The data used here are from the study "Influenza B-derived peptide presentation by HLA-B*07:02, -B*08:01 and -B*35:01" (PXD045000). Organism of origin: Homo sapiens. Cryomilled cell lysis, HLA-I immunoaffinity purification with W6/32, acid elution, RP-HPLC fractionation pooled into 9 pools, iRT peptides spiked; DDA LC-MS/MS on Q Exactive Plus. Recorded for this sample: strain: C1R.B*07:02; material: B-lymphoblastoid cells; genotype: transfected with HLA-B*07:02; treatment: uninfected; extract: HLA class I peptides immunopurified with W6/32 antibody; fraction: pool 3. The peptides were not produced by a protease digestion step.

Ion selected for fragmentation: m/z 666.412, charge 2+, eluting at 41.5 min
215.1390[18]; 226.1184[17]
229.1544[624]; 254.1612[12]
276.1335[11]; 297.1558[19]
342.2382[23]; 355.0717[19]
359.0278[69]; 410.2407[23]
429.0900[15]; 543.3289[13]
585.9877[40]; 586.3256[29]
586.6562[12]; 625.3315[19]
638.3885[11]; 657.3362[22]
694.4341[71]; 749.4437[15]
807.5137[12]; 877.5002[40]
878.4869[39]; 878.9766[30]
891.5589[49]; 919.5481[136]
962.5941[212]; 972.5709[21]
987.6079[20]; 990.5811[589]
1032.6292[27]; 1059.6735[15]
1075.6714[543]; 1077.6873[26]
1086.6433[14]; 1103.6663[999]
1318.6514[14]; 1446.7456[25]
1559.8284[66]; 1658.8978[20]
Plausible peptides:
1) RPKAAGLPGAALPL: 90%
Protein: B-cell lymphoma 3 protein (BCL3, P20749)
Species: Homo sapiens
Measured neutral mass: 1330.809 Da
Ions assigned: int. PGA 226.1184, y2 229.1544, b2 254.1612, int. PGAA 297.1558, y3 342.2382, int. PGAAL 410.2407, b12-18^2 543.3289, y7 638.3885, b7 694.4341, b10 919.5481, a11 962.5941, b11-18 972.5709, b11 990.5811, a12 1075.6714, b12-17 1086.6433, b12 1103.6663